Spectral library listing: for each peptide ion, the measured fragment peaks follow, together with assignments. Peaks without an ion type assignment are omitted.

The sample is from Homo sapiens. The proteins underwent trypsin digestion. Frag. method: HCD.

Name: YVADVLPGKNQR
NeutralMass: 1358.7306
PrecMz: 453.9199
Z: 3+
mz_array: [136.076, 175.119, 187.073, 235.145, 263.140, 286.140, 350.200, 399.225, 406.741, 456.276, 513.789, 549.309, 598.841, 699.391]
intensity_array: [38, 2, 2, 57, 14, 19, 22, 5, 7, 12, 7, 100, 16, 47]
label: ["imm. Y", "y1", "internal AD", "a2", "b2", "internal VAD", "y6²⁺", "internal ADVL", "y7²⁺", "y8²⁺", "y9²⁺", "y10²⁺", "y11²⁺", "y6"]
P(correct): 0.99